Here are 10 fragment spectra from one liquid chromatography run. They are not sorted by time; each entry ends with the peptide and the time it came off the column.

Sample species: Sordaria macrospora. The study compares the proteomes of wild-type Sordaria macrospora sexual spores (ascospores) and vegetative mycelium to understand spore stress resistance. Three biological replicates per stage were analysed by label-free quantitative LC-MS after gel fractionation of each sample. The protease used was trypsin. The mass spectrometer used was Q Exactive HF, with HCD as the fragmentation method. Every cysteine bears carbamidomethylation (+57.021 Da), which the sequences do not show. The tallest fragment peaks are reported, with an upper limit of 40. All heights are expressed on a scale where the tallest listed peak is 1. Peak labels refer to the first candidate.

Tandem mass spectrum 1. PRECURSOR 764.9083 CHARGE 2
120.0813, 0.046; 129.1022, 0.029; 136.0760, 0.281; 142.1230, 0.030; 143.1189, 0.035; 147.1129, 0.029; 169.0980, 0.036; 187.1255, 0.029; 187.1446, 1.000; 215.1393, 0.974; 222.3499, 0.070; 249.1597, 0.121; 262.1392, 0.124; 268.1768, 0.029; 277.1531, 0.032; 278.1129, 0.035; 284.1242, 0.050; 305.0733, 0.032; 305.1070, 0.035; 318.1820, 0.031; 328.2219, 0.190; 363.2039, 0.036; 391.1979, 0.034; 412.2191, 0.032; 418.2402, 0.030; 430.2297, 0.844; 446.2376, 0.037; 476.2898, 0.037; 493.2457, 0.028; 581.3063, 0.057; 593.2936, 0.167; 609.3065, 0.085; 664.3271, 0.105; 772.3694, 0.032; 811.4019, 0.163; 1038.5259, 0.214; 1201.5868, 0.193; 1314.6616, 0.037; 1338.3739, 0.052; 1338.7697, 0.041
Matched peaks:
120.0813 immonium F
129.1022 y1-H2O
136.0760 immonium Y
147.1129 y1
169.0980 int. PA
187.1446 a2
215.1393 b2
249.1597 int. LY-CO
262.1392 y2
277.1531 int. LY
278.1129 int. YGG
284.1242 int. PAD
318.1820 int. GIF
328.2219 b3
391.1979 int. LYGG
412.2191 y4-H2O
430.2297 y4
593.2936 y5
664.3271 y6
811.4019 y7
1038.5259 y10
1201.5868 y11
1314.6616 y12
Best match: TLLYGGIFAYPADK (prob. 99%)
tR = 63.4 min

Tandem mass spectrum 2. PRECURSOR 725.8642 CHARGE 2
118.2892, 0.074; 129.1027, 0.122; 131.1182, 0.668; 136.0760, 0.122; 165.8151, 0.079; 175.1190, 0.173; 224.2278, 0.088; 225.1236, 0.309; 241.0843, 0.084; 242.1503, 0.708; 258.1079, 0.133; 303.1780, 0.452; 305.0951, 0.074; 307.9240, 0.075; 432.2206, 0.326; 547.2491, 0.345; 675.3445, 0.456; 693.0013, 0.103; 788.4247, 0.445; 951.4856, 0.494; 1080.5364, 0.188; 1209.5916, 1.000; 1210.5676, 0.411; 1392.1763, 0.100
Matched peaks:
136.0760 immonium Y
175.1190 y1
225.1236 b2-NH3
242.1503 b2
258.1079 int. QE
303.1780 y2
432.2206 y3
547.2491 y4
675.3445 y5
788.4247 y6
951.4856 y7
1080.5364 y8
1209.5916 y9
Best match: LQEEYIKDEQR (prob. 99%)
tR = 17.2 min

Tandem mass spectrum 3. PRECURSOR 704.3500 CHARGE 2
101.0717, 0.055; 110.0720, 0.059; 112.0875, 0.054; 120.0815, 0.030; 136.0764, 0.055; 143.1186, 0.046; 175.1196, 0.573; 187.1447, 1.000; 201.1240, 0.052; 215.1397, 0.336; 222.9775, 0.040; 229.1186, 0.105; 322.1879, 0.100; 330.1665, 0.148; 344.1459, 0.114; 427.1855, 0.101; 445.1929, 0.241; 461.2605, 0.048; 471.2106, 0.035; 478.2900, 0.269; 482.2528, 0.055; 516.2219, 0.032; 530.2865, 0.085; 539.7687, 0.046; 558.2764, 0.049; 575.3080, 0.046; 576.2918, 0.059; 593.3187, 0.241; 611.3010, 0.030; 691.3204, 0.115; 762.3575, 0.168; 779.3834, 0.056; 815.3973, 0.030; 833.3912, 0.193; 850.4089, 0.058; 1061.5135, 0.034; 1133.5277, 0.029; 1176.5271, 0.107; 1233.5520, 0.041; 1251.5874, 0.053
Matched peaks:
112.0875 immonium R-NH3
120.0815 immonium F
175.1196 y1
187.1447 a2
201.1240 int. LD-CO
215.1397 b2
229.1186 int. LD
330.1665 b3
344.1459 int. LDD
427.1855 b4-H2O
445.1929 b4
461.2605 y3-NH3
478.2900 y3
482.2528 y8++
530.2865 a5
539.7687 y9++
558.2764 b5
575.3080 y4-H2O
576.2918 y4-NH3
593.3187 y4
611.3010 b6-H2O
691.3204 y5-NH3
762.3575 y6-NH3
779.3834 y6
833.3912 y7-NH3
850.4089 y7
1061.5135 y9-NH3
1176.5271 y10-NH3
Best match: TLDDLAADDFRR (prob. 99%)
tR = 31.3 min

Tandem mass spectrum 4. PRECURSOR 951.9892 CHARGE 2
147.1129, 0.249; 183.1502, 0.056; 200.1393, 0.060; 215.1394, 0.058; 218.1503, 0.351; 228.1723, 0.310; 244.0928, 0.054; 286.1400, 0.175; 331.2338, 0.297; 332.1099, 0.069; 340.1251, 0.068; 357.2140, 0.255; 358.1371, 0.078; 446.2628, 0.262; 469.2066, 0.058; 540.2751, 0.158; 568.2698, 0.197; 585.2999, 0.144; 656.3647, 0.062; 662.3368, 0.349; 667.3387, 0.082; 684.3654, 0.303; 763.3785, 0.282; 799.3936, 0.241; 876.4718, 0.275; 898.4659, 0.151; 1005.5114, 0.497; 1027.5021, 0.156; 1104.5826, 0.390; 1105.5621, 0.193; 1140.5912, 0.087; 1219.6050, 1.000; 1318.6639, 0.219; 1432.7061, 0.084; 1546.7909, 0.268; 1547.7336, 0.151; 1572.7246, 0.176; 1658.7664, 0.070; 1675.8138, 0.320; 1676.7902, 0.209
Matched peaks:
147.1129 y1
200.1393 y2-H2O
215.1394 int. LT
218.1503 y2
228.1723 b2
244.0928 int. EN
331.2338 y3
332.1099 int. SED
340.1251 int. ENN-H2O
357.2140 b3
358.1371 int. ENN
446.2628 y4
568.2698 b5-NH3
585.2999 b5
662.3368 y6
667.3387 b6-NH3
684.3654 b6
763.3785 y7
799.3936 b7
876.4718 y8
898.4659 b8
1005.5114 y9
1027.5021 b9
1104.5826 y10
1140.5912 b10
1219.6050 y11
1318.6639 y12
1432.7061 y13
1572.7246 b14
1658.7664 y15-NH3
1675.8138 y15
Best match: VKENNVDVELTSEDLAK (prob. 99%)
tR = 28.7 min

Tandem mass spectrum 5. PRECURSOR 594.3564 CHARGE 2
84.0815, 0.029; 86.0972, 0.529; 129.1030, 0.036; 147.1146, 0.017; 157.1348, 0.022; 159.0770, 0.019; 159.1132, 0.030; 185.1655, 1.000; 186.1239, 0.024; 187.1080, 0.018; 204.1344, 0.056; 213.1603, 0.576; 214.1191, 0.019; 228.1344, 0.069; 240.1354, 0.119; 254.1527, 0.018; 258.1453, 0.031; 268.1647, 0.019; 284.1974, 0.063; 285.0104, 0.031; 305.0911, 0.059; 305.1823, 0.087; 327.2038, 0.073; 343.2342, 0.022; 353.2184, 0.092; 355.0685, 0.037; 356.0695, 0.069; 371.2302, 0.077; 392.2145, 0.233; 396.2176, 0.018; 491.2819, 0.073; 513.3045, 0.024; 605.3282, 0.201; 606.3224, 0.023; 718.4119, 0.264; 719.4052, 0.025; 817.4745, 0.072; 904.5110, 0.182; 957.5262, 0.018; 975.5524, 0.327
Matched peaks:
84.0815 immonium K-NH3
86.0972 immonium L/I
129.1030 y1-H2O
147.1146 y1
159.0770 int. AS
185.1655 a2
186.1239 y2-H2O
187.1080 y2-NH3
204.1344 y2
213.1603 b2
214.1191 int. NV
228.1344 int. IN
240.1354 int. ASV-H2O
258.1453 int. ASV
284.1974 b3
305.1823 y3
327.2038 int. VIN
343.2342 a4
353.2184 b4-H2O
371.2302 b4
392.2145 y4
491.2819 y5
605.3282 y6
718.4119 y7
817.4745 y8
904.5110 y9
975.5524 y10
Best match: VLASVINVSTGK (prob. 99%)
tR = 33.0 min

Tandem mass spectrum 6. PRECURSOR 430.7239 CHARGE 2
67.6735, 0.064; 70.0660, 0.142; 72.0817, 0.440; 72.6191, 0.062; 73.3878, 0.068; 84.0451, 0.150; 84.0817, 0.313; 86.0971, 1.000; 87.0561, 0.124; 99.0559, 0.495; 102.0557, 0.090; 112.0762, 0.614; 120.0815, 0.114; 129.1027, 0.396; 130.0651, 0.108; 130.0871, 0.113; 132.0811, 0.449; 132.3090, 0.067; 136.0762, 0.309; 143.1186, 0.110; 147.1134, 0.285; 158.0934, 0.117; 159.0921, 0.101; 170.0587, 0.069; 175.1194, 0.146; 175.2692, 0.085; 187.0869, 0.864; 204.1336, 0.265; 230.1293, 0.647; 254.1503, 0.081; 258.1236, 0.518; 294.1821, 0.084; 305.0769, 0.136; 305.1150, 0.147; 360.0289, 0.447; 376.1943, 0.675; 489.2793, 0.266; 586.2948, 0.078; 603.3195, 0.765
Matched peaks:
86.0971 immonium L/I
87.0561 immonium N
158.0934 y1-NH3
159.0921 immonium W
175.1194 y1
230.1293 a2
258.1236 b2
376.1943 y4
489.2793 y5
586.2948 y6-NH3
603.3195 y6
Best match: AWNLGSGR (prob. 95%)
tR = 21.6 min

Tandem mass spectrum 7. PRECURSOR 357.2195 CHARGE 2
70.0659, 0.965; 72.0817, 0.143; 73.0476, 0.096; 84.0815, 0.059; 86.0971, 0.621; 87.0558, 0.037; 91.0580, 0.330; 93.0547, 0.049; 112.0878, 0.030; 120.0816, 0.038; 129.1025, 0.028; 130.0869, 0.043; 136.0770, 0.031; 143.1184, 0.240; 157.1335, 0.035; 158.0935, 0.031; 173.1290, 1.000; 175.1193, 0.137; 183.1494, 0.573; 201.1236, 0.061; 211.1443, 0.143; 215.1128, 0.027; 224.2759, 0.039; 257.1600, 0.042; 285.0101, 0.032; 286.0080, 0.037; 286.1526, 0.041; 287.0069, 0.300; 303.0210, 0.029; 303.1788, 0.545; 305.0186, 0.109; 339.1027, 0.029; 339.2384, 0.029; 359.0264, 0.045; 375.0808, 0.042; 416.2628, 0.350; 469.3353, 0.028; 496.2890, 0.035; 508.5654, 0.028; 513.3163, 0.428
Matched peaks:
70.0659 immonium P
86.0971 immonium L/I
112.0878 immonium R-NH3
158.0935 y1-NH3
173.1290 a2
175.1193 y1
183.1494 int. IP-CO
201.1236 b2
211.1443 int. IP
215.1128 y2-NH3
257.1600 y5++
286.1526 y3-NH3
303.1788 y3
416.2628 y4
496.2890 y5-NH3
513.3163 y5
Best match: SIPIAGR (prob. 90%)
tR = 18.1 min

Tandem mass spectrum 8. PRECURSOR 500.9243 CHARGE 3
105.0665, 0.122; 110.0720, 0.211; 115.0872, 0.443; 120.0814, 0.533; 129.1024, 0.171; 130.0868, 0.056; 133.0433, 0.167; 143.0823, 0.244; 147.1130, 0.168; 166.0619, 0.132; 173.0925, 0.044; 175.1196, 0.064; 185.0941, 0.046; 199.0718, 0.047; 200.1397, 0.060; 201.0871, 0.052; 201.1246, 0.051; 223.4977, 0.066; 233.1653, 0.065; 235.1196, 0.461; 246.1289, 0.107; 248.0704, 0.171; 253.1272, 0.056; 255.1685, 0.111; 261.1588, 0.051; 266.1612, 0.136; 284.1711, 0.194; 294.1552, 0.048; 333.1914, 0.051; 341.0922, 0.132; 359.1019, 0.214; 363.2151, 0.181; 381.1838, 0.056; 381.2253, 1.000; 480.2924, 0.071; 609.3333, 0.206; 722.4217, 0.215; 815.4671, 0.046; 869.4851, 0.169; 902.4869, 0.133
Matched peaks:
110.0720 immonium H
115.0872 a2
120.0814 immonium F
129.1024 y1-H2O
130.0868 y1-NH3
133.0433 immonium C(cam)
143.0823 b2
147.1130 y1
173.0925 int. AE-CO
201.0871 int. AE
233.1653 int. LF-CO
235.1196 int. PH
248.0704 int. SC
261.1588 int. LF
266.1612 y2-H2O
284.1711 y2
363.2151 y3-H2O
381.2253 y3
480.2924 y4
609.3333 y5
722.4217 y6
869.4851 y7
Best match: AAESCLFIEVPHK (prob. 99%)
tR = 35.4 min

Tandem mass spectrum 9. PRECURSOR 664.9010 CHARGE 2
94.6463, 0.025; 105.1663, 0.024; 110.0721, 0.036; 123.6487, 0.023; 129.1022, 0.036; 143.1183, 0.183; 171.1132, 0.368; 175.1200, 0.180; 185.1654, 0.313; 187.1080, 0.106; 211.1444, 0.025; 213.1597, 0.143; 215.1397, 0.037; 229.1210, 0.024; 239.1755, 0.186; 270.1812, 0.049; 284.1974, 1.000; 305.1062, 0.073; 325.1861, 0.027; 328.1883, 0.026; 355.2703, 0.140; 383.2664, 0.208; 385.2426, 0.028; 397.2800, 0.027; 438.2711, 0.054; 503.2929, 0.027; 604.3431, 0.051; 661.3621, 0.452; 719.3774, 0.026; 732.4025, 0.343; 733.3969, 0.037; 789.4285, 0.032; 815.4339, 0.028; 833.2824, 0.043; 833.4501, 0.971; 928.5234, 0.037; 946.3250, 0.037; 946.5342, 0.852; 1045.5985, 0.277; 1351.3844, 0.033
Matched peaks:
143.1183 a2
171.1132 b2
175.1200 y1
185.1654 int. LV-CO
213.1597 int. LV
215.1397 int. IT
284.1974 b3
355.2703 a4
383.2664 b4
385.2426 int. VITA
503.2929 y4
604.3431 y5
661.3621 y6
732.4025 y7
815.4339 y8-H2O
833.4501 y8
928.5234 y9-H2O
946.5342 y9
1045.5985 y10
Best match: GLLVITAGTNTLR (prob. 99%)
tR = 47.7 min

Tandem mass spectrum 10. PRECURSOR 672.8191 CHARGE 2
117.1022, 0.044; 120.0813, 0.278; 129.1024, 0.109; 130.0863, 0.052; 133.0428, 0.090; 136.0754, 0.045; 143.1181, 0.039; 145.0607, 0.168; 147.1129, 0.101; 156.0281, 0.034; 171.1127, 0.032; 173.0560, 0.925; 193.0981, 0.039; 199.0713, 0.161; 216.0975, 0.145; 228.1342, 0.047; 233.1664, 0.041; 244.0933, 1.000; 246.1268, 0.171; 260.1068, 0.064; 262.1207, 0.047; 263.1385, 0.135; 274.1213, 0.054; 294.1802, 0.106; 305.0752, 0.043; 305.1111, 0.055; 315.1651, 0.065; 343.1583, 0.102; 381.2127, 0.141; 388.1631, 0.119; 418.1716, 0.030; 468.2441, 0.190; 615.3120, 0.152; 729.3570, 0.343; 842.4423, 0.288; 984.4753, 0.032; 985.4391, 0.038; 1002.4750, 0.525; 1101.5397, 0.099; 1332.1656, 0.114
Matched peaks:
120.0813 immonium F
129.1024 y1-H2O
130.0863 y1-NH3
133.0428 immonium C(cam)
143.1181 int. AV-CO
145.0607 a2
147.1129 y1
171.1127 int. AV
173.0560 b2
216.0975 a3
228.1342 int. IN
244.0933 b3
246.1268 int. CI-CO
260.1068 int. VC
262.1207 int. NF
274.1213 int. CI
294.1802 y2
315.1651 a4
343.1583 b4
381.2127 y3
388.1631 int. CIN
468.2441 y4
615.3120 y5
729.3570 y6
842.4423 y7
985.4391 y8-NH3
1002.4750 y8
1101.5397 y9
Best match: DGAVCINFSSFK (prob. 99%)
tR = 53.3 min